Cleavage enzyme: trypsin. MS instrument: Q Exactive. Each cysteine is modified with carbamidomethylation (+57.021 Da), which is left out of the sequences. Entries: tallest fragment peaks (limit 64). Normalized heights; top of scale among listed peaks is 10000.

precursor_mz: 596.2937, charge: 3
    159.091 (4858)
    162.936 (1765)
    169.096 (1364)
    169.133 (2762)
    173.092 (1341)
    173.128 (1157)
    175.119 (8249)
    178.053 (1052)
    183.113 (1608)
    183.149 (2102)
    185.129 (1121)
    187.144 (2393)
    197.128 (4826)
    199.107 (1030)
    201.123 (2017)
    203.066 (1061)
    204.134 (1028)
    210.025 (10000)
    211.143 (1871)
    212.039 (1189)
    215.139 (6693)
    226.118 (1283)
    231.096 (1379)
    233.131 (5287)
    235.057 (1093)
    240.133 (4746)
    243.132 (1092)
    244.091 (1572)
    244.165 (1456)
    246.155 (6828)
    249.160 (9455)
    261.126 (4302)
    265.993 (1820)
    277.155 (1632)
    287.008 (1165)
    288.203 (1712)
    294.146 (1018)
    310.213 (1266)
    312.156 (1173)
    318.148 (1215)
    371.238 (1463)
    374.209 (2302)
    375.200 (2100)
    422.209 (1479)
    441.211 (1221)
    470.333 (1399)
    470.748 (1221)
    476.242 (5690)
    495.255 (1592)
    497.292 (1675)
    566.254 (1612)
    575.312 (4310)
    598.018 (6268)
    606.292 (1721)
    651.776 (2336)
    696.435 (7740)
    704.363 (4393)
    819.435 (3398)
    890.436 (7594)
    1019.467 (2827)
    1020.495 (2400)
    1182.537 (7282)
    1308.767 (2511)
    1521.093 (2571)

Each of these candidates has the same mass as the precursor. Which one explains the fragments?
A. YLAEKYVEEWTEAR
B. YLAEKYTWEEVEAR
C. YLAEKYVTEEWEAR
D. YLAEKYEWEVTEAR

Candidate D. Matched ions (b and y): 7 for A, 6 for B, 6 for C and 10 for D.

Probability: 99%
Interpreted peaks:
- 159.09: imm(W)
- 175.12: y1
- 246.16: y2
- 249.16: a2
- 277.16: b2
- 375.20: y3
- 476.24: y4
- 575.31: y5
- 704.36: y6
- 890.44: y7
- 1019.47: y8
- 1182.54: y9